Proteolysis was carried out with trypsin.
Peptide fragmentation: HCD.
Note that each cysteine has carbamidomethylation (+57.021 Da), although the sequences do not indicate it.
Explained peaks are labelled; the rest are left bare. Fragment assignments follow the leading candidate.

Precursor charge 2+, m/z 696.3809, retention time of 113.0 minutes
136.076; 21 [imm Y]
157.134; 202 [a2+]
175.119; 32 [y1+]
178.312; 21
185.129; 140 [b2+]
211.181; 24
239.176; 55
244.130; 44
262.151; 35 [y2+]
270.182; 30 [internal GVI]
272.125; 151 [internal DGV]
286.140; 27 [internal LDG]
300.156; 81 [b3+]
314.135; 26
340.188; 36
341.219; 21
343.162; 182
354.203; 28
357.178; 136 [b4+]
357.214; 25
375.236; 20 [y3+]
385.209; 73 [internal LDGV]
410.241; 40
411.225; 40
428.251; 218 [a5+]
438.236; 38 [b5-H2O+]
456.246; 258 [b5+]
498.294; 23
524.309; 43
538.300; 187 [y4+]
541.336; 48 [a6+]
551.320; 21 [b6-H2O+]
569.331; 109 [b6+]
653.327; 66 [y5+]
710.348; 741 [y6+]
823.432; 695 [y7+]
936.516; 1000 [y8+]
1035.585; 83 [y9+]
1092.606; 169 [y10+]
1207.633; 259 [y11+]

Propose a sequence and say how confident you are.
1. ALDGVILGDYLSR (99%)

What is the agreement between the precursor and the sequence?
Calculated m/z: 696.3801; error: +1.2 ppm.

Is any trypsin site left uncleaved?
There are none.

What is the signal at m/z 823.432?
m/z 823.432 corresponds to y7+, i.e. the last 7 residues (LGDYLSR), charge 1+.